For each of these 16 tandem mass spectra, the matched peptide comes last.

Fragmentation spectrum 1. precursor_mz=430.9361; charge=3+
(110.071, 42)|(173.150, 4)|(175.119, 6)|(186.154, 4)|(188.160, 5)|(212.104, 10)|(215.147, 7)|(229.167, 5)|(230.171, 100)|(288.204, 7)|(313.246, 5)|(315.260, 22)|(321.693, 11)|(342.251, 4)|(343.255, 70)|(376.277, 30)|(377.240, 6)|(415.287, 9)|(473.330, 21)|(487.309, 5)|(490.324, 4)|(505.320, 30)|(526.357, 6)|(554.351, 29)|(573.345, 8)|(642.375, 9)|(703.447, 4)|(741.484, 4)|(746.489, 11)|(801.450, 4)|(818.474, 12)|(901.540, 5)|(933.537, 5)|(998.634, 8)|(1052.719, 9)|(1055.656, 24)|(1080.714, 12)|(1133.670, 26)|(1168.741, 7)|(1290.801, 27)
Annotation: 376.277 [y1 +K(tmt)], 473.330 [y2 +P], 377.240 [b1 +(tmt)-F], 490.324 [b2 +L], 703.447 [b4 +GR], 818.474 [b5 +D], 801.450 [b5-NH3], 1290.801 [prec], 230.171 [whole tag]
Top hit: (tmt)-FLGRDPK(tmt)
Match probability: 0.90
Close rivals: none in contention
Calculated mass: 1289.7862 Da
Organism: Homo sapiens
Neutral mass: 1289.786 Da

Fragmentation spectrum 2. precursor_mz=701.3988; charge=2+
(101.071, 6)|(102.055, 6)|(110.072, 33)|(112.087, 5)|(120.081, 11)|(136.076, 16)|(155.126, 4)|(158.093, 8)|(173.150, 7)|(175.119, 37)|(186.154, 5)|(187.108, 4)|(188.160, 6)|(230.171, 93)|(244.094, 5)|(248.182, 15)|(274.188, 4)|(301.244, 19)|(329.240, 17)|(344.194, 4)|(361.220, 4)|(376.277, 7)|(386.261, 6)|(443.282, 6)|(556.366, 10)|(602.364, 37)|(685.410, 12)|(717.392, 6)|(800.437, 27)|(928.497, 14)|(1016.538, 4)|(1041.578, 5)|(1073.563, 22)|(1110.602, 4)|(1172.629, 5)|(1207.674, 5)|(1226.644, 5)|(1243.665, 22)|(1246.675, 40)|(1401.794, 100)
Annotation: 175.119 [y1 +R], 274.188 [y2 +V], 361.220 [y3 +S], 602.364 [y5 +QL], 717.392 [y6 +D], 1016.538 [y9 +GLE], 1073.563 [y10 +G], 329.240 [b1 +(tmt)-V], 386.261 [b2 +G], 443.282 [b3 +G], 556.366 [b4 +L], 685.410 [b5 +E], 800.437 [b6 +D], 928.497 [b7 +Q], 1041.578 [b8 +L], 158.093 [y1-NH3], 344.194 [y3-NH3], 1110.602 [b9-H2O], 301.244 [a1], 1401.794 [prec], 101.071 [Q immonium], 102.055 [E immonium], 112.087 [R-NH3 immonium], 230.171 [whole tag]
Top hit: (tmt)-VGGLEDQLSVR
Match probability: 0.99
Close rivals: none in contention
Calculated mass: 1400.7826 Da
Organism: Homo sapiens
Neutral mass: 1400.783 Da

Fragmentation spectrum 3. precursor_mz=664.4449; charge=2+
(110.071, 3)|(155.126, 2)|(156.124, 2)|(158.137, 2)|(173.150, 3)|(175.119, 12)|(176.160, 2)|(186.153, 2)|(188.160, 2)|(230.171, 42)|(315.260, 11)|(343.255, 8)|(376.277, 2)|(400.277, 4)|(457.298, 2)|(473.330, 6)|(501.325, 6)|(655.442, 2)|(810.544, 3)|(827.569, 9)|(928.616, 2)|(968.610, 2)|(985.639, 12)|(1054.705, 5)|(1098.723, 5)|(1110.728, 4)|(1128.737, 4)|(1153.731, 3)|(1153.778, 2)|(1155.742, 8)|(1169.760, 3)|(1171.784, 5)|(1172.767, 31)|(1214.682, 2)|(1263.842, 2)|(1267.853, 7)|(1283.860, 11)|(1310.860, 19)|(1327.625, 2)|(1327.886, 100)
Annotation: 175.119 [y1 +R], 827.569 [y5], 928.616 [y6 +T], 985.639 [y7 +G], 343.255 [b1 +(tmt)-I], 400.277 [b2 +G], 501.325 [b3 +T], 1054.705 [b6 +PVK(tmt)], 1153.778 [b7 +V], 810.544 [y5-NH3], 968.610 [y7-NH3], 315.260 [a1], 473.330 [a3], 655.442 [prec-H2O++], 1327.886 [prec], 230.171 [whole tag]
Top hit: (tmt)-IGTPVK(tmt)VR
Match probability: 0.99
Close rivals: none in contention
Calculated mass: 1326.8753 Da
Organism: Homo sapiens
Neutral mass: 1326.875 Da

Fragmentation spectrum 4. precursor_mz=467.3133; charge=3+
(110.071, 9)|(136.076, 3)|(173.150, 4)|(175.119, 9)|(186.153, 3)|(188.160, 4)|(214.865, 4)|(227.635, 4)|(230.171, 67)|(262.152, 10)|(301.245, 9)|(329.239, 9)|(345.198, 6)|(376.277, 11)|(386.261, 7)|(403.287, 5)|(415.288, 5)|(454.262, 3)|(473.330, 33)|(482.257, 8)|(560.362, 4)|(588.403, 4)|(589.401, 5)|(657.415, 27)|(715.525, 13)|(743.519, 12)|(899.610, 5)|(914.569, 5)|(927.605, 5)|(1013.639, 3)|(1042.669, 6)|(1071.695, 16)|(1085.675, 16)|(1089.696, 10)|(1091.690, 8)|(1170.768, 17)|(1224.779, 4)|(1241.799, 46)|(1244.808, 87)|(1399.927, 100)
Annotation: 376.277 [y1 +K(tmt)], 473.330 [y2 +P], 560.362 [y3 +S], 657.415 [y4 +P], 1071.695 [y6 +GK(tmt)], 329.239 [b1 +(tmt)-V], 386.261 [b2 +G], 743.519 [b3 +K(tmt)], 927.605 [b5 +PS], 301.245 [a1], 715.525 [a3], 899.610 [a5], 1399.927 [prec], 230.171 [whole tag]
Top hit: (tmt)-VGK(tmt)PSPK(tmt)
Match probability: 0.99
Close rivals: none in contention
Calculated mass: 1398.9167 Da
Organism: Homo sapiens
Neutral mass: 1398.918 Da

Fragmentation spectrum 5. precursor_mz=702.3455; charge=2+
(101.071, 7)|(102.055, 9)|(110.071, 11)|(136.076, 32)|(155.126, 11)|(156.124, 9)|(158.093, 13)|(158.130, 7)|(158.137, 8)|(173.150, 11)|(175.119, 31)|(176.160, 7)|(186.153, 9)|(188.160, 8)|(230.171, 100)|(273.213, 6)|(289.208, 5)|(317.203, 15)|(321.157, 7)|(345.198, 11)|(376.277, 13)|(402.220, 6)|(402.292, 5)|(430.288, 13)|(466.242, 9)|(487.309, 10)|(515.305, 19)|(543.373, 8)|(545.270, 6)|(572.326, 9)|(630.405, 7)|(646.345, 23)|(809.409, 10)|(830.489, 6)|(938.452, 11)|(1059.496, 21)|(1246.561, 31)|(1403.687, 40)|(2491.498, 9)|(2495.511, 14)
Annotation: 175.119 [y1 +R], 466.242 [y3 +QY], 1059.496 [y8], 345.198 [b1 +(tmt)-D], 402.220 [b2 +G], 515.305 [b3 +L], 646.345 [b4 +M], 809.409 [b5 +Y], 938.452 [b6 +E], 158.093 [y1-NH3], 321.157 [y2-NH3], 317.203 [a1], 487.309 [a3], 1403.687 [prec], 101.071 [Q immonium], 102.055 [E immonium], 136.076 [Y immonium], 230.171 [whole tag]
Top hit: (tmt)-DGLMYEQYR
Match probability: 0.99
Close rivals: none in contention
Calculated mass: 1402.6754 Da
Organism: Homo sapiens
Neutral mass: 1402.676 Da

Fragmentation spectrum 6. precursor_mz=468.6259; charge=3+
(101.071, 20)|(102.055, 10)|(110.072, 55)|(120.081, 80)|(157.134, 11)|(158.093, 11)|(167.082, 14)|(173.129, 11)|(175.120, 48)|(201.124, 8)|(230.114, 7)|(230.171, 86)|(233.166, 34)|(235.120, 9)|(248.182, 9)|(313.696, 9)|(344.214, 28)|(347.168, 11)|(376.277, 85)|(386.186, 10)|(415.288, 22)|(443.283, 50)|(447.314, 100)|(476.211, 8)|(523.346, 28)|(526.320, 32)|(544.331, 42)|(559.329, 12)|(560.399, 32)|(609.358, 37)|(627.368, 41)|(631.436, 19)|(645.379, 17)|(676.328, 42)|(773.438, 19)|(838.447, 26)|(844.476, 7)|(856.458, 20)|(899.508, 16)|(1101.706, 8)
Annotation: 376.277 [y1 +K(tmt)], 447.314 [y2 +A], 560.399 [y3 +L], 631.436 [y4 +A], 344.214 [b2 +(tmt)-GG], 443.283 [b3 +V], 544.331 [b4 +T], 645.379 [b5 +T], 773.438 [b6 +Q], 844.476 [b7 +A], 526.320 [b4-H2O], 627.368 [b5-H2O], 415.288 [a3], 173.129 [internal-VT-CO], 201.124 [internal-VT], 230.114 [internal-TQ], 101.071 [Q immonium], 230.171 [whole tag]
Top hit: (tmt)-GGVTTQALAK(tmt)
Match probability: 0.99
Close rivals: none in contention
Calculated mass: 1402.8550 Da
Organism: Homo sapiens
Neutral mass: 1402.856 Da

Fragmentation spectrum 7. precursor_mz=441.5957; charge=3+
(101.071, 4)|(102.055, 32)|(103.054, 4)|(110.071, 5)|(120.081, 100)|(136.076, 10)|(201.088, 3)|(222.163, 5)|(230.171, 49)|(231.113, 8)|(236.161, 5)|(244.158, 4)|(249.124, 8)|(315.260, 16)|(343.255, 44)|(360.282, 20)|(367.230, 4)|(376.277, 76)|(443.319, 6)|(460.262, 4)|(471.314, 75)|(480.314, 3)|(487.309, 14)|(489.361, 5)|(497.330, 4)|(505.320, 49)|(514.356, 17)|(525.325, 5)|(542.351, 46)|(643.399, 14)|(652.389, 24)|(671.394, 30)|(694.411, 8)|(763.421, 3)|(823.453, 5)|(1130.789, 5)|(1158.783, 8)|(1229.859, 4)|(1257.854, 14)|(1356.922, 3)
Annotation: 376.277 [y1 +K(tmt)], 505.320 [y2 +E], 652.389 [y3 +F], 343.255 [b1 +(tmt)-I], 471.314 [b2 +Q], 542.351 [b3 +A], 671.394 [b4 +E], 487.309 [y2-H2O], 244.158 [y2-H2O++], 763.421 [y4-H2O], 525.325 [b3-NH3], 315.260 [a1], 443.319 [a2], 514.356 [a3], 643.399 [a4], 201.088 [internal-AE], 101.071 [Q immonium], 102.055 [E immonium], 120.081 [F immonium], 230.171 [whole tag]
Top hit: (tmt)-IQAEFEK(tmt)
Match probability: 0.99
Close rivals: none in contention
Calculated mass: 1321.7647 Da
Organism: Homo sapiens
Neutral mass: 1321.765 Da

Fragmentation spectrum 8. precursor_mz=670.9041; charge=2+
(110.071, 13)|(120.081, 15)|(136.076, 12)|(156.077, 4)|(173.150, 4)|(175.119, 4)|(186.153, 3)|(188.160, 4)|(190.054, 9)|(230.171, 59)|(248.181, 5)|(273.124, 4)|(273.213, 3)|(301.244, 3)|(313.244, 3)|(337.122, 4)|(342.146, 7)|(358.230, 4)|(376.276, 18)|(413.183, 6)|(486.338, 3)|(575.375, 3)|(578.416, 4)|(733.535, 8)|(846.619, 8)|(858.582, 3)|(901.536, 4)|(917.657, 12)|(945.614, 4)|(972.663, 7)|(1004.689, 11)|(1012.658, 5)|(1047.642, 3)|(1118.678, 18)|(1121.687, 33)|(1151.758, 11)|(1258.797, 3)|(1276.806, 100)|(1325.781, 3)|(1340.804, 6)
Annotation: 376.276 [y1 +K(tmt)], 733.535 [y2 +K(tmt)], 846.619 [y3 +L], 917.657 [y4 +A], 1004.689 [y5 +S], 1151.758 [y6 +F], 190.054 [b1 +(ac)-M(ox)], 337.122 [b2 +F], 273.124 [b2-CH4SO], 901.536 [b6-CH4SO], 1340.804 [prec], 120.081 [F immonium], 230.171 [whole tag]
Top hit: (ac)-M(ox)FSALK(tmt)K(tmt)
Match probability: 0.99
Close rivals: none in contention
Calculated mass: 1339.7939 Da
Organism: Homo sapiens
Neutral mass: 1339.794 Da

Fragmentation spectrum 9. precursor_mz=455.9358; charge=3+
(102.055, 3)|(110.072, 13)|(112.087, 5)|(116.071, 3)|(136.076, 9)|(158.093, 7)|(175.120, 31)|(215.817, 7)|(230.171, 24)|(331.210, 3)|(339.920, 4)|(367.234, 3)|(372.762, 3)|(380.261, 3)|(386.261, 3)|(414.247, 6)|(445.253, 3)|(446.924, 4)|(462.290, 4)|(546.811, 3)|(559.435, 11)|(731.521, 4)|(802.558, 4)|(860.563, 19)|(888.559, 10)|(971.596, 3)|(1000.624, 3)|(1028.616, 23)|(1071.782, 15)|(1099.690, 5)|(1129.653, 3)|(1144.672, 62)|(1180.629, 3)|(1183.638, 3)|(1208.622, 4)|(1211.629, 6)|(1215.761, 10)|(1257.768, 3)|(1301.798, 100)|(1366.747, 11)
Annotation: 175.120 [y1 +R], 331.210 [y3 +GV], 380.261 [b3++ +(tmt)-K(tmt)AT], 888.559 [b4 +E], 546.811 [b6++ +M(ox)G], 158.093 [y1-NH3], 414.247 [y4-CH4SO], 971.596 [b5-CH4SO], 1028.616 [b6-CH4SO], 559.435 [a1], 731.521 [a3], 860.563 [a4], 102.055 [E immonium], 112.087 [R-NH3 immonium], 230.171 [whole tag]
Top hit: (tmt)-K(tmt)ATEM(ox)GVR
Match probability: 0.99
Close rivals: none in contention
Calculated mass: 1364.7852 Da
Organism: Homo sapiens
Neutral mass: 1364.786 Da

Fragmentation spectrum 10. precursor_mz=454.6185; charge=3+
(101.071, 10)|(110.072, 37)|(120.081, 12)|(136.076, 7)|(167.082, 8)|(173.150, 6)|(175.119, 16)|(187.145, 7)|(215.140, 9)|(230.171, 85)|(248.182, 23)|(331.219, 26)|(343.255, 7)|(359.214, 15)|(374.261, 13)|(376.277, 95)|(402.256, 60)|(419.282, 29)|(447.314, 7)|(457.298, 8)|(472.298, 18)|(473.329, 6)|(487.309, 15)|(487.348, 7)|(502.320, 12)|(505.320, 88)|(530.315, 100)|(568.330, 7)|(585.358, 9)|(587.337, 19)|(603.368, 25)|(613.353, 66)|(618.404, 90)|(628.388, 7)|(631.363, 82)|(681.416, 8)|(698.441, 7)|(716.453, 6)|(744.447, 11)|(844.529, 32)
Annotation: 376.277 [y1 +K(tmt)], 505.320 [y2 +E], 618.404 [y3 +L], 331.219 [b1 +(tmt)-T], 402.256 [b2 +A], 530.315 [b3 +Q], 631.363 [b4 +T], 744.447 [b5 +I], 487.309 [y2-H2O], 613.353 [b4-H2O], 374.261 [a2], 502.320 [a3], 603.368 [a4], 716.453 [a5], 187.145 [internal-TI-CO], 215.140 [internal-TI], 101.071 [Q immonium], 230.171 [whole tag]
Top hit: (tmt)-TAQTILEK(tmt)
Match probability: 0.99
Close rivals: none in contention
Calculated mass: 1360.8332 Da
Organism: Homo sapiens
Neutral mass: 1360.834 Da

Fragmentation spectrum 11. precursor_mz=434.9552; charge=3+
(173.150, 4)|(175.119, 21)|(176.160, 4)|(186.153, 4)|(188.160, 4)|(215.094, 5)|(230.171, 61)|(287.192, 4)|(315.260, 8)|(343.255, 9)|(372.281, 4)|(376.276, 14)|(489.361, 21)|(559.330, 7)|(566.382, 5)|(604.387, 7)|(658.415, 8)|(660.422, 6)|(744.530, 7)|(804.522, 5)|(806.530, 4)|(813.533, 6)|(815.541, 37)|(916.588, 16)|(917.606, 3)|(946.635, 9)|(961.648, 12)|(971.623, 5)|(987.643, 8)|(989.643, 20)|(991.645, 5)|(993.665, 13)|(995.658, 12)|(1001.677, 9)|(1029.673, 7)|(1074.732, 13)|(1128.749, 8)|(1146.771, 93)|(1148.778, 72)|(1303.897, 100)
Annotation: 175.119 [y1 +R], 744.530 [y4 +K(tmt)IV], 287.192 [y5+++ +D], 343.255 [b1 +(tmt)-L], 559.330 [b3 +TD], 916.588 [b4 +K(tmt)], 1029.673 [b5 +I], 1128.749 [b6 +V], 315.260 [a1], 1001.677 [a5], 230.171 [whole tag]
Top hit: (tmt)-LTDK(tmt)IVR
Match probability: 0.90
Close rivals: none in contention
Calculated mass: 1301.8437 Da
Organism: Homo sapiens
Neutral mass: 1301.844 Da

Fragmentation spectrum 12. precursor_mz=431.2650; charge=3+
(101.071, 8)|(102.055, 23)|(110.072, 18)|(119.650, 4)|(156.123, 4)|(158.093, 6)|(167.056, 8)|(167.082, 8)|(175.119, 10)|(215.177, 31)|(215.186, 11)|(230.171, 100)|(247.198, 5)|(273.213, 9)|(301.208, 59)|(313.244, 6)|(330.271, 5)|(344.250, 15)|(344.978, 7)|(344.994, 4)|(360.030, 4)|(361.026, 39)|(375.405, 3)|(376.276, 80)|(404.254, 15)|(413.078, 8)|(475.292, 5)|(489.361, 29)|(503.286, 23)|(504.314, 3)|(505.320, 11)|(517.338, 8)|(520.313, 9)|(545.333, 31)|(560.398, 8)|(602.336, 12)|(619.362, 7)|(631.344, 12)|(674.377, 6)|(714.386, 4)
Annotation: 376.276 [y1 +K(tmt)], 489.361 [y2 +I], 560.398 [y3 +A], 301.208 [b1 +(tmt)-A], 503.286 [b3 +MA], 631.344 [b4 +Q], 714.386 [b5-H2O], 273.213 [a1], 404.254 [a2], 475.292 [a3], 101.071 [Q immonium], 230.171 [whole tag]
Top hit: (tmt)-AMAQTAIK(tmt)
Match probability: 0.99
Close rivals: none in contention
Calculated mass: 1290.7735 Da
Organism: Homo sapiens
Neutral mass: 1290.773 Da

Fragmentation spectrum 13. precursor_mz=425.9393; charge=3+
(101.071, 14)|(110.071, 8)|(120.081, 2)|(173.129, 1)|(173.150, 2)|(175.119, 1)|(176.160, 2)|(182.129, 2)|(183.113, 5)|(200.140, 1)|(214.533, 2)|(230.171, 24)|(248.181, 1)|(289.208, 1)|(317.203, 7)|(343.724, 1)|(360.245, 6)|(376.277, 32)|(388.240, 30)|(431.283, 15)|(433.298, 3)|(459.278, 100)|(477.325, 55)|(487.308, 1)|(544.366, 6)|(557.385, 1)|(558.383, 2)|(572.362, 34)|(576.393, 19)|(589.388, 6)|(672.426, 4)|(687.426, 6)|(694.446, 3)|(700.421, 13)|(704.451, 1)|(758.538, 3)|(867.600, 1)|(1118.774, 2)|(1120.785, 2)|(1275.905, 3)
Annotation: 376.277 [y1 +K(tmt)], 477.325 [y2 +T], 576.393 [y3 +V], 704.451 [y4 +Q], 317.203 [b1 +(tmt)-S], 388.240 [b2 +A], 459.278 [b3 +A], 572.362 [b4 +L], 700.421 [b5 +Q], 558.383 [y3-H2O], 687.426 [y4-NH3], 343.724 [y4-H2O++], 289.208 [a1], 360.245 [a2], 431.283 [a3], 544.366 [a4], 672.426 [a5], 101.071 [Q immonium], 230.171 [whole tag]
Top hit: (tmt)-SAALQVTK(tmt)
Match probability: 0.99
Close rivals: none in contention
Calculated mass: 1274.7964 Da
Organism: Homo sapiens
Neutral mass: 1274.796 Da

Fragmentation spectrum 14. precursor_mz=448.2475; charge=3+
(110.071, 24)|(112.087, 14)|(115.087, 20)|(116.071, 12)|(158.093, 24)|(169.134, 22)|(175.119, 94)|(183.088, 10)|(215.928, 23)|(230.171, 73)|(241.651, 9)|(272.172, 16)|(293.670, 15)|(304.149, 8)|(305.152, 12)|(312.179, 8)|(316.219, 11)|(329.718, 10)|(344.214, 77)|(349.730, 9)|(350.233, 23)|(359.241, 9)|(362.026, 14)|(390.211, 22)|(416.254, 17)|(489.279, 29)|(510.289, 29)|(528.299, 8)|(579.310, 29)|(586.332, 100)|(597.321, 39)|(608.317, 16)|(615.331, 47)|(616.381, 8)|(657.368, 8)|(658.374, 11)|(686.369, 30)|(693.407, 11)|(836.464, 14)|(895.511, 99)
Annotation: 175.119 [y1 +R], 390.211 [y3 +QS], 489.279 [y4 +V], 586.332 [y5 +P], 293.670 [y5++], 657.368 [y6 +A], 344.214 [b1 +(tmt)-N], 528.299 [b3 +PS], 615.331 [b4 +S], 686.369 [b5 +A], 158.093 [y1-NH3], 510.289 [b3-H2O], 597.321 [b4-H2O], 316.219 [a1], 658.374 [a5], 112.087 [R-NH3 immonium], 230.171 [whole tag]
Top hit: (tmt)-NPSSAAPVQSR
Match probability: 0.99
Close rivals: none in contention
Calculated mass: 1341.7204 Da
Organism: Homo sapiens
Neutral mass: 1341.721 Da

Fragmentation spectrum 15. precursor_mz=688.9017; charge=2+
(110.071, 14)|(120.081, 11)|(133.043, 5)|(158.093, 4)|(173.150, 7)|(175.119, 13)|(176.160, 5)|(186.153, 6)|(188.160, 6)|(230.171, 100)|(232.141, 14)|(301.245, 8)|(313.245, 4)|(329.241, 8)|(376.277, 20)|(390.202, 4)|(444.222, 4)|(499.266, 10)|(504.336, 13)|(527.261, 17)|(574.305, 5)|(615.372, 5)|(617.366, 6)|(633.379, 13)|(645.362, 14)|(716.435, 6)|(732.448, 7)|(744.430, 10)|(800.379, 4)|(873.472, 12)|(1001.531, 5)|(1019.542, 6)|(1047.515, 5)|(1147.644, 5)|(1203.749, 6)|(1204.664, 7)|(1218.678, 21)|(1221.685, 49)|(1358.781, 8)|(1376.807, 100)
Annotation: 376.277 [y1 +K(tmt)], 504.336 [y2 +Q], 633.379 [y3 +E], 732.448 [y4 +V], 1203.749 [y6 +NK(tmt)], 645.362 [b3 +(ac)-MNK(tmt)], 744.430 [b4 +V], 873.472 [b5 +E], 1001.531 [b6 +Q], 615.372 [y3-H2O], 617.366 [a3], 716.435 [a4], 1376.807 [prec], 230.171 [whole tag]
Top hit: (ac)-MNK(tmt)VEQK(tmt)
Match probability: 0.99
Close rivals: none in contention
Calculated mass: 1375.7899 Da
Organism: Homo sapiens
Neutral mass: 1375.789 Da

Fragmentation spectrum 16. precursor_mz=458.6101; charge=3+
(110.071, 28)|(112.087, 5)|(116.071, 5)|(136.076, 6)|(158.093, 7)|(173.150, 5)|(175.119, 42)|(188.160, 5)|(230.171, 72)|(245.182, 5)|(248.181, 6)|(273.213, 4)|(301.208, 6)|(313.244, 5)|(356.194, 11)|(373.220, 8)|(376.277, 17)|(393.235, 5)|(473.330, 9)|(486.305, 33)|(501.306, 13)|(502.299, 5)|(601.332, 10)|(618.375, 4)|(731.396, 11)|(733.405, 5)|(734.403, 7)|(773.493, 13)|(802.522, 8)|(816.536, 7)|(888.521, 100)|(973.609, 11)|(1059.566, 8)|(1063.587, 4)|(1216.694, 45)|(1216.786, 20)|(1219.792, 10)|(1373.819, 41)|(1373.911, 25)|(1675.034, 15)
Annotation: 175.119 [y1 +R], 373.220 [y3 +PT], 486.305 [y4 +L], 601.332 [y5 +D], 301.208 [b1 +(tmt)-A], 773.493 [b3 +K(tmt)D], 888.521 [b4 +D], 501.306 [b5++ +L], 158.093 [y1-NH3], 356.194 [y3-NH3], 273.213 [a1], 1373.819 [prec], 112.087 [R-NH3 immonium], 230.171 [whole tag]
Top hit: (tmt)-AK(tmt)DDLPTR
Match probability: 0.99
Close rivals: none in contention
Calculated mass: 1372.8080 Da
Organism: Homo sapiens
Neutral mass: 1372.808 Da

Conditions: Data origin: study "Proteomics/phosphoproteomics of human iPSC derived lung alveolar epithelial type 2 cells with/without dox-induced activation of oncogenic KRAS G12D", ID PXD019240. Sample source (organism): Homo sapiens. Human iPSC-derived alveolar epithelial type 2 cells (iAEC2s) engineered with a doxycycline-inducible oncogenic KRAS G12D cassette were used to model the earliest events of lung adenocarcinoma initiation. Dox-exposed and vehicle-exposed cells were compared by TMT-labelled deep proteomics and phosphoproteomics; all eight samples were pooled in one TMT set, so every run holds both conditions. Protein cleavage by trypsin. Instrument of acquisition: Q Exactive HF-X. Where isotope peaks gave a fragment's charge, it was converted to its singly charged m/z.